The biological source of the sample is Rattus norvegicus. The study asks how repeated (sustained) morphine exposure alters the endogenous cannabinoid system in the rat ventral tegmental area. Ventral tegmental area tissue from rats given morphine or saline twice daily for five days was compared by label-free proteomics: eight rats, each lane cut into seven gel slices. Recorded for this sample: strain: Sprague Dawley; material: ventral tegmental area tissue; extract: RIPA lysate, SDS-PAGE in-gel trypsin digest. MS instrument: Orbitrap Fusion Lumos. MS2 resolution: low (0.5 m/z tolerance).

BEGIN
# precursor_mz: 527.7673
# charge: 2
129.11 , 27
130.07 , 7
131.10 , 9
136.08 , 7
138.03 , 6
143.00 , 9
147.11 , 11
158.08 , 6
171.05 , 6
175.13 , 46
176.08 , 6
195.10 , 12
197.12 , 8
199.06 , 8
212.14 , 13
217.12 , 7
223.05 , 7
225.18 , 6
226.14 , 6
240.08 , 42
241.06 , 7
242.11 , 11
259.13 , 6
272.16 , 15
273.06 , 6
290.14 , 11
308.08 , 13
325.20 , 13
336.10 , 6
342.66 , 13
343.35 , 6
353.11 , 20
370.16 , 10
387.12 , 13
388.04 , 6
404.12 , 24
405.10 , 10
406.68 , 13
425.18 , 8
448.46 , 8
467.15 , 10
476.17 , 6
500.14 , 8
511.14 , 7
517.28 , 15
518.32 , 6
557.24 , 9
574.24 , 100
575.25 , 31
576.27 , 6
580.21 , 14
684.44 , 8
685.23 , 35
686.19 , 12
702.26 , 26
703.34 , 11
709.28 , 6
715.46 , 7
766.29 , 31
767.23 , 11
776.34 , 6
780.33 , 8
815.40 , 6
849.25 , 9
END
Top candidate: [Dehydrated]-EQLQGLNDR
ID confidence: firm, 99%
Could also be: none close
Modified residues: dehydration on the N-terminus
Molecular formula: C43H71N15O16
Theoretical neutral mass: 1053.5203 Da
Intensity explained: 51%
Cleavages seen: 7 of 8
Measured neutral mass: 1053.520 Da
Explained peaks:
y5+ 574.24
y1+ 175.13
b2+ 240.08
y5+ isotope 575.25
y6+ 702.26
y3+ 404.12
b3+ 353.11
y4+ 517.28
y2-H2O+ 272.16
a2+ 212.14
y3-NH3+ 387.12
a3+ 325.20
y6+ isotope 703.34
y2+ 290.14
y5-NH3+ 557.24
y4-NH3+ 500.14
b2-NH3+ 223.05
y4++ 259.13
y1-NH3+ 158.08
y7+ 815.40
b3-NH3+ 336.10
y4+ isotope 518.32